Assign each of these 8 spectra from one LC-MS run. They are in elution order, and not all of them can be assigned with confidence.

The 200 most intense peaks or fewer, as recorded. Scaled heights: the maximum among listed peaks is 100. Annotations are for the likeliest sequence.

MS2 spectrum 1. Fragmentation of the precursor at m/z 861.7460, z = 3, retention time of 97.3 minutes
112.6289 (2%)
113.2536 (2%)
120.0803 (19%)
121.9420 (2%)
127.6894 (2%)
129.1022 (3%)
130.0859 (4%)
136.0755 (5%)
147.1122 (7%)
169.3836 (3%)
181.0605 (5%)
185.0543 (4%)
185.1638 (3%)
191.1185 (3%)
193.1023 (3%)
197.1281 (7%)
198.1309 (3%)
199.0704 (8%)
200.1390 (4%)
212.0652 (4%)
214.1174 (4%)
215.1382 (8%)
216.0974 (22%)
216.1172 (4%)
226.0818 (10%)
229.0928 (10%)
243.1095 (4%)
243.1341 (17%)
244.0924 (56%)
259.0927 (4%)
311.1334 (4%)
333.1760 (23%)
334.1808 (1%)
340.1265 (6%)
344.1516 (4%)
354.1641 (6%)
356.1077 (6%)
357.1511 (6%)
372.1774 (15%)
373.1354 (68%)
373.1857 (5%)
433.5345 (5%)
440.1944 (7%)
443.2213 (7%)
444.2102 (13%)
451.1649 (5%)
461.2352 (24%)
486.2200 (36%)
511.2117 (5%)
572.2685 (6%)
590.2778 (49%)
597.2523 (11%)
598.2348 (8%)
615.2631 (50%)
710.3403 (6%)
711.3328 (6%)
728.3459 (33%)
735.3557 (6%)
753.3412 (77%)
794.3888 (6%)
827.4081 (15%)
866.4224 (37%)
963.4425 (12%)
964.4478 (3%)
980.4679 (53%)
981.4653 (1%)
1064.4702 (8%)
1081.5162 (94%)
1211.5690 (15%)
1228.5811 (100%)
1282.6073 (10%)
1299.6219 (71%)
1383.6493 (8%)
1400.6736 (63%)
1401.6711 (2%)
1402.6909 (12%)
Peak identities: y1 +K at 147.1122 | y3 +GE at 333.1760 | y4 +Q at 461.2352 | y5 +E at 590.2778 | y6 +Y at 753.3412 | y7 +L at 866.4224 | y8 +N at 980.4679 | y9 +T at 1081.5162 | y10 +F at 1228.5811 | y11 +A at 1299.6219 | y12 +T at 1400.6736 | b2 +NE at 244.0924 | b3 +E at 373.1354 | b4 +L at 486.2200 | b5 +E at 615.2631 | b6 +I at 728.3459 | b7 +V at 827.4081 | y1-H2O at 129.1022 | y1-NH3 at 130.0859 | y4-H2O at 443.2213 | y4-NH3 at 444.2102 | y5-H2O at 572.2685 | y8-NH3 at 963.4425 | y10-NH3 at 1211.5690 | y12-NH3 at 1383.6493 | b2-H2O at 226.0818 | b3-NH3 at 356.1077 | b5-H2O at 597.2523 | b5-NH3 at 598.2348 | b6-H2O at 710.3403 | a2 at 216.0974 | int(VN) at 214.1174 | int(EL-CO) at 215.1382 | int(NN) at 229.0928 | int(NQ) at 243.1095 | int(EL) at 243.1341 | int(EE) at 259.0927 | int(EEL-H2O) at 354.1641 | int(NNQ) at 357.1511 | int(EEL) at 372.1774 | F immonium at 120.0803 | Y immonium at 136.0755 | y3 13C at 334.1808 | y8-NH3 13C at 964.4478 | y8 13C at 981.4653 | y12 13C at 1401.6711
Peptide matches:
#1 NEELEIVNNQTAFTNLYEQGEK: 99%
Formula: C111H171N29O42
Theoretical neutral mass: 2582.2136 Da
Error: +1.0 ppm
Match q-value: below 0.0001
Stretches of unproven order: N1-E2, N8-Q10, G20-E21

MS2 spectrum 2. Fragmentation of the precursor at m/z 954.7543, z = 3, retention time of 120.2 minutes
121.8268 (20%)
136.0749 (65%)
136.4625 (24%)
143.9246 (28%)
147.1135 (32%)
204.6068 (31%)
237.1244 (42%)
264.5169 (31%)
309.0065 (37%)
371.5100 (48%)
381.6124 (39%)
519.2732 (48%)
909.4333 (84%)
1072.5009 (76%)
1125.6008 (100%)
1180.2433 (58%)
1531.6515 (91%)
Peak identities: y1 +K at 147.1135 | y3 +WW at 519.2732 | y6 +FNE at 909.4333 | y7 +Y at 1072.5009 | y11 at 1531.6515 | Y immonium at 136.0749
Peptide matches:
#1 GYTTEM(ox)LINYEPSM(ox)QYFNEWWK: 60%

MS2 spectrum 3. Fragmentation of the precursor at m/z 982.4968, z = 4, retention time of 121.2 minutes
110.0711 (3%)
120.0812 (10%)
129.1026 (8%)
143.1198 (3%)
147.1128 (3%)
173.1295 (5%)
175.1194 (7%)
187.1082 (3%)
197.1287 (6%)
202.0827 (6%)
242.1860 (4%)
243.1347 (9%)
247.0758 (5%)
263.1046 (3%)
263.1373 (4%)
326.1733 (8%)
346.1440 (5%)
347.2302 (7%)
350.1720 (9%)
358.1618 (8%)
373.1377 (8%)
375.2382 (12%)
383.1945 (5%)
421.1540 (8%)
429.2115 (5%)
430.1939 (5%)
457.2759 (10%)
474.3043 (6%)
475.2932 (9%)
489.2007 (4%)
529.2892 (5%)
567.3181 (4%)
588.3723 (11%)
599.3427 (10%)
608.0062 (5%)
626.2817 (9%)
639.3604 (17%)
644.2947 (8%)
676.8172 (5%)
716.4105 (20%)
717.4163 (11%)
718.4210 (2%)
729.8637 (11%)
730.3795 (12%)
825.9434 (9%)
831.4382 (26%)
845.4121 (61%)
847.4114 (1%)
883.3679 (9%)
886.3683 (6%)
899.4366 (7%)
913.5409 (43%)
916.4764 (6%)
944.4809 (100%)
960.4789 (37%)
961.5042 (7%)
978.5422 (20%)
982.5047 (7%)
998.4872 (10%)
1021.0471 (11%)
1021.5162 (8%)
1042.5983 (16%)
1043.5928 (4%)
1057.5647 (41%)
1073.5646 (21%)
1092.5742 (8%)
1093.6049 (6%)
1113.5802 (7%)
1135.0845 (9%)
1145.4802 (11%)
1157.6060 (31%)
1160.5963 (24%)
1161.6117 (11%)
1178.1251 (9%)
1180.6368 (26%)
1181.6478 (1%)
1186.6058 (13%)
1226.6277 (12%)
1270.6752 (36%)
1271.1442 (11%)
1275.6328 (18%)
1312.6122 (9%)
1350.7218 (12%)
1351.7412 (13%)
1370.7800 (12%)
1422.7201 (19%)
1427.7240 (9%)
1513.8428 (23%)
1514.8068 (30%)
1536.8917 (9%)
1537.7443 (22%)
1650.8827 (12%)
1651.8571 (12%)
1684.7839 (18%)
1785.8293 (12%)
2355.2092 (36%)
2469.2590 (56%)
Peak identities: y1 +K at 147.1128 | y3 +SI at 347.2302 | y4 +Q at 475.2932 | y5 +I at 588.3723 | y8 +PVE at 913.5409 | y8²⁺ at 457.2759 | y9 +E at 1042.5983 | y10 +D at 1157.6060 | y11 +I at 1270.6752 | y14 +GSV at 1513.8428 | y15 +H at 1650.8827 | y15²⁺ at 825.9434 | y21 at 2355.2092 | y21²⁺ at 1178.1251 | y22 +N at 2469.2590 | b2 +KI at 242.1860 | b5 +DEI at 599.3427 | b6 +M at 730.3795 | b7 +D at 845.4121 | b8 +V at 944.4809 | b9 +L at 1057.5647 | b9²⁺ at 529.2892 | b10 +E at 1186.6058 | b13²⁺ +SNA at 729.8637 | y1-H2O at 129.1026 | y12-H2O at 1351.7412 | y22-NH3²⁺ at 1226.6277 | precursor⁴⁺ at 982.5047 | int(SV) at 187.1082 | int(PV) at 197.1287 | int(SN) at 202.0827 | int(EI) at 243.1347 | int(MD) at 247.0758 | int(EPV) at 326.1733 | int(MDV) at 346.1440 | int(IDE) at 358.1618 | int(NSEV) at 430.1939 | int(DEIM) at 489.2007 | int(PVEIQ) at 567.3181 | H immonium at 110.0711 | F immonium at 120.0812 | y9 13C at 1043.5928
Peptide matches:
#1 KIDEIMDVLESNANSEVFELHGSVIDEPVEIQSIK: 99%
Formula: C171H276N42O61S
Theoretical neutral mass: 3925.9507 Da
Error: +1.9 ppm
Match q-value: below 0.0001
Stretches of unproven order: K1-I2, D3-I5, S11-A13, S15-L20, G22-V24, P28-E30, S33-I34

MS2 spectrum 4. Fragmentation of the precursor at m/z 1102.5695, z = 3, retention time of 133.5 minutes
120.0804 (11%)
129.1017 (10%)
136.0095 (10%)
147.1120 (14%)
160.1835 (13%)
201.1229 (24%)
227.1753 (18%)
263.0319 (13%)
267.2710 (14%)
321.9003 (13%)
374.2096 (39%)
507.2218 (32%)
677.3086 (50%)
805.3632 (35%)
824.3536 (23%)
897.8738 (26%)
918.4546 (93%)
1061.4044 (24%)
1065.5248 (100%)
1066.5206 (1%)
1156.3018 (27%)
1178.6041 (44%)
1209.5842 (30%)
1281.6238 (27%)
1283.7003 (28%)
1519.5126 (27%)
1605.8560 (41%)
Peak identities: y1 +K at 147.1120 | y6 at 677.3086 | y7 +Q at 805.3632 | y8 +L at 918.4546 | y9 +F at 1065.5248 | y10 +L at 1178.6041 | y14 at 1605.8560 | b2 +II at 227.1753 | b3 +M(ox) at 374.2096 | y1-H2O at 129.1017 | int(SI) at 201.1229 | F immonium at 120.0804 | y9 13C at 1066.5206
Peptide matches:
#1 IIM(ox)LGSQIDDNVANSIVSQLLFLQAQDSEK: 90%
Formula: C143H237N37O50S
Theoretical neutral mass: 3304.6861 Da
Error: +0.2 ppm
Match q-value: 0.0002
Stretches of unproven order: L4-I16, V17-L20, A25-E29

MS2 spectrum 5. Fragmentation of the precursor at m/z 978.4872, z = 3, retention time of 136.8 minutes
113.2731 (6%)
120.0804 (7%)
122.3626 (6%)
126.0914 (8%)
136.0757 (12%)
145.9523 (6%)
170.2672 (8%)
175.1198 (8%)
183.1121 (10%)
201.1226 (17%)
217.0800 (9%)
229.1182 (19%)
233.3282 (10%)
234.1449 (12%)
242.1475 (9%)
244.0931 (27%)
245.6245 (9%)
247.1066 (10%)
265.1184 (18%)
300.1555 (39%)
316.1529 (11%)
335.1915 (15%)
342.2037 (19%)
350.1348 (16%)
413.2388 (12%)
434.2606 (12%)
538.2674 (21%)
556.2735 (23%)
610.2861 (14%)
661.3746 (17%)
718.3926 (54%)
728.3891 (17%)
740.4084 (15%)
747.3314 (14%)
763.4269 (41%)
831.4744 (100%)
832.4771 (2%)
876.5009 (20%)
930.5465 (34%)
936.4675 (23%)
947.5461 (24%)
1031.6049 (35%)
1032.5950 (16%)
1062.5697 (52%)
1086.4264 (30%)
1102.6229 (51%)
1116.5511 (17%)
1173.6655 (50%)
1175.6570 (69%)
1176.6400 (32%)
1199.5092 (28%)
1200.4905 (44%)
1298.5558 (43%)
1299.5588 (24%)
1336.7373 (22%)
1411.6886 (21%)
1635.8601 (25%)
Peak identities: y1 +R at 175.1198 | y5 at 661.3746 | y6 +G at 718.3926 | y7 +I at 831.4744 | y8 +V at 930.5465 | y9 +T at 1031.6049 | y10 +A at 1102.6229 | y11 +A at 1173.6655 | y12 +Y at 1336.7373 | y15 +LGE at 1635.8601 | b9 at 1086.4264 | b10 +L at 1199.5092 | b11 +V at 1298.5558 | int(TV-H2O) at 183.1121 | int(TV) at 201.1226 | int(DL) at 229.1182 | int(NE) at 244.0931 | int(LGE) at 300.1555 | int(GEY) at 350.1348 | F immonium at 120.0804 | Y immonium at 136.0757 | y7 13C at 832.4771 | b11 13C at 1299.5588
Peptide matches:
#1 VHDDFNENDLVLGEYAATVIGMEILR: 90%
Formula: C129H201N33O43S
Theoretical neutral mass: 2932.4277 Da
Error: +4.1 ppm
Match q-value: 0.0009
Stretches of unproven order: V1-D9, L12-E14, M22-L25

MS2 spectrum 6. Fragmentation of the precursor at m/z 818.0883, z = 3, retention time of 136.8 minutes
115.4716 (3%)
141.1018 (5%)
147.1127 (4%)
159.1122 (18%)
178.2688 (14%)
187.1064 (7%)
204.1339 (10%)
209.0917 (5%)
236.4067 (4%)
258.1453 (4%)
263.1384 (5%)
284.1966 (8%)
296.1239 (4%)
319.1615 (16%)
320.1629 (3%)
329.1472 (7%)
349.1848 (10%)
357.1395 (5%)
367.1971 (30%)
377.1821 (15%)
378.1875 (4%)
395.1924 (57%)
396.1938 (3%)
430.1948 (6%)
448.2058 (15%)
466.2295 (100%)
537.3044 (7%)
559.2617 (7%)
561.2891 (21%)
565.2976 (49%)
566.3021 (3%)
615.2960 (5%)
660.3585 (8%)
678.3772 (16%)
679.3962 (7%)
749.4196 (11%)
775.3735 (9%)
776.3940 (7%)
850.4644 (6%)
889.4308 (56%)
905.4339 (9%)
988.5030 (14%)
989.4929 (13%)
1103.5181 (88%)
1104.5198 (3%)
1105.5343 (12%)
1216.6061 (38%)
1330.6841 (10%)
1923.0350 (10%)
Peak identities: y1 +K at 147.1127 | y2 +G at 204.1339 | y3 +D at 319.1615 | y4 +E at 448.2058 | y5 +L at 561.2891 | y6 +V at 660.3585 | y8 +ND at 889.4308 | y9 +V at 988.5030 | y10 +D at 1103.5181 | y11 +L at 1216.6061 | b2 +(pyro)-QP at 209.0917 | b3 +S at 296.1239 | b4 +V at 395.1924 | b5 +A at 466.2295 | b6 +V at 565.2976 | b7 +I at 678.3772 | b8 +A at 749.4196 | b9 +T at 850.4644 | y2-NH3 at 187.1064 | y4-H2O at 430.1948 | b4-H2O at 377.1821 | a4 at 367.1971 | a6 at 537.3044 | int(SVA) at 258.1453 | int(AVI) at 284.1966 | int(DVN) at 329.1472 | y3 13C at 320.1629 | b4-H2O 13C at 378.1875 | b4 13C at 396.1938 | b6 13C at 566.3021 | y10 13C at 1104.5198
Peptide matches:
#1 (pyro)-QPSVAVIATGSELLDVNDVLEDGK: 99%
Formula: C106H174N26O40
Theoretical neutral mass: 2451.2381 Da
Error: +2.0 ppm
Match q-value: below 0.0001
Stretches of unproven order: Q1-P2, G10-L13, N17-D18

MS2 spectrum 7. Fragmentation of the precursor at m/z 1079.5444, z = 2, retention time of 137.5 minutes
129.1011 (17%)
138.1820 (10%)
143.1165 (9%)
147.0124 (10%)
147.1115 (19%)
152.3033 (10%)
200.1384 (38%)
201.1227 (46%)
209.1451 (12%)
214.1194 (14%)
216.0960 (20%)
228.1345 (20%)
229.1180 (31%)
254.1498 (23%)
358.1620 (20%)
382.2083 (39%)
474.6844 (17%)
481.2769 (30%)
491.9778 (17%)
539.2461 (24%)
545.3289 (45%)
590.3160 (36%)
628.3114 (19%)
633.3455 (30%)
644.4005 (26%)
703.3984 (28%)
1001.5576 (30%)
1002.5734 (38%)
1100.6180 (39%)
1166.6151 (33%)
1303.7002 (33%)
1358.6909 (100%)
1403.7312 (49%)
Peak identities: y1 +K at 147.1115 | y5 at 545.3289 | y6 +V at 644.4005 | y9 +LDE at 1001.5576 | y10 +V at 1100.6180 | y12 +EE at 1358.6909 | b2 +DI at 229.1180 | b3 +E at 358.1620 | y1-H2O at 129.1011 | a2 at 201.1227
Peptide matches:
#1 DIENNTIEEVLDEVGLLDK: 90%
Formula: C92H152N22O37
Theoretical neutral mass: 2157.0689 Da
Error: +2.5 ppm
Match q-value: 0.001
Stretches of unproven order: D1-I2, N4-I7, L11-E13, G15-D18

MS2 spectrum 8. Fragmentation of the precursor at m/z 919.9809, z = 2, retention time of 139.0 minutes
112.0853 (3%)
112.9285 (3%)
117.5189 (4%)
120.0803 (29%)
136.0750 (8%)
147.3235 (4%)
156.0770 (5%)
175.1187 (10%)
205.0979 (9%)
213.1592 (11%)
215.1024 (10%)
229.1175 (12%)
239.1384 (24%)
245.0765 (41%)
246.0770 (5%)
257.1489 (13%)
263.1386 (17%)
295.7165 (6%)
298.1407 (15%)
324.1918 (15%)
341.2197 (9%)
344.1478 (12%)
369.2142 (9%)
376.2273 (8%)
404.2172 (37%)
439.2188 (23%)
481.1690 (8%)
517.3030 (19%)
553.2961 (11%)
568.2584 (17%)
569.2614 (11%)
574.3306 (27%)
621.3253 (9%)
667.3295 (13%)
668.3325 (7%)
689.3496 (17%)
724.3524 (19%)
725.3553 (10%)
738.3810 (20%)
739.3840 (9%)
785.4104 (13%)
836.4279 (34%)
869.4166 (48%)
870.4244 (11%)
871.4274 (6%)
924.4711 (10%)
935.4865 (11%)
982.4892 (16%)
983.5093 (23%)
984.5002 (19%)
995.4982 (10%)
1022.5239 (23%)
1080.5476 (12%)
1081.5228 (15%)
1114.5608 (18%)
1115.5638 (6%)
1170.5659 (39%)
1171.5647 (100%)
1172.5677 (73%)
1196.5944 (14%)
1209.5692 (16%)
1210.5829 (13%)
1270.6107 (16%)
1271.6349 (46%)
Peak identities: y5 at 553.2961 | y11 at 1209.5692 | b2 +(ac)-TL at 257.1489 | b3 +F at 404.2172 | b4 +L at 517.3030 | y8-H2O²⁺ at 439.2188 | b2-H2O at 239.1384 | a3 at 376.2273 | F immonium at 120.0803 | y11 13C at 1210.5829
Peptide matches:
#1 (ac)-TLFLLEANNLDFASTK: 90%
Formula: C84H131N19O27
Theoretical neutral mass: 1837.9462 Da
Error: +0.6 ppm
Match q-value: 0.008
Stretches of unproven order: T1-L2, E6-D11, F12-K16

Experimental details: The sample analysed here came from Staphylococcus aureus. Proteins were cut into peptides with trypsin. What were the spectra measured on? Orbitrap Fusion Lumos.